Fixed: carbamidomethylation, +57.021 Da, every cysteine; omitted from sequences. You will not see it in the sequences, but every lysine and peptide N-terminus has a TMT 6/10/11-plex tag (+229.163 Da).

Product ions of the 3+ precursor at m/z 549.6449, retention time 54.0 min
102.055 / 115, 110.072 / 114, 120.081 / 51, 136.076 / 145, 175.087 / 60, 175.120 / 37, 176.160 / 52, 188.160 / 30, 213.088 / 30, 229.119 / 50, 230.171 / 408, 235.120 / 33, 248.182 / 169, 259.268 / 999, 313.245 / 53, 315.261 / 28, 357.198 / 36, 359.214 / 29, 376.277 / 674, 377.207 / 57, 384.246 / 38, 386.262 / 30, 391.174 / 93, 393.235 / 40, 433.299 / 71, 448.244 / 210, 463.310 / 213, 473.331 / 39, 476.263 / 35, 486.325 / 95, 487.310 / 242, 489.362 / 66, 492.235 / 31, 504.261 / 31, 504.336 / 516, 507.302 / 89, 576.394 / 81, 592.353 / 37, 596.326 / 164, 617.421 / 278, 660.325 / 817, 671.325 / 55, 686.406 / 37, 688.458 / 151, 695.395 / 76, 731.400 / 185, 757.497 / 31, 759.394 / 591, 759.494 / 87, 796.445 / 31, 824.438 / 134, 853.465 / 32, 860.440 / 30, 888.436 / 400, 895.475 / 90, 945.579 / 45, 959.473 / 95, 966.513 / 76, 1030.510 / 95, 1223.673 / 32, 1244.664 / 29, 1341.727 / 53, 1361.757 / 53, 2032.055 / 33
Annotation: {"376.277": "y1", "504.336": "y2", "617.421": "y3", "688.458": "y4", "759.494": "y5", "377.207": "b1", "448.244": "b2", "660.325": "b4", "759.394": "b5", "888.436": "b6", "959.473": "b7", "1030.510": "b8", "486.325": "y2-18", "487.310": "y2-17", "384.246": "b2-64", "596.326": "b4-64", "695.395": "b5-64", "824.438": "b6-64", "895.475": "b7-64", "966.513": "b8-64", "731.400": "a5", "860.440": "a6", "213.088": "int PD", "229.119": "int VE", "102.055": "imm(E)", "230.171": "tag ion"}
Sequences that fit:
  M[Oxidation]APDVEAALQK (prob. 0.99)
Formula: C66[13C]8H125N15[15N]2O22S | Calculated mass: 1645.9115 Da | Cleavages seen: 9 of 10 | Organism: Bacillus subtilis | Observed mass: 1645.913 Da | Order taken from the database: P3-D4

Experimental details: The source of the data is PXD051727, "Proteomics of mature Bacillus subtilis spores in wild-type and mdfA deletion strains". The sample derives from Bacillus subtilis PY79. Conditions of this sample: strain: PY79; material: mature spores; extract: high pH reversed-phase peptide fraction; fraction: 4. The peptides result from digestion with trypsin. Data were collected on Orbitrap Fusion.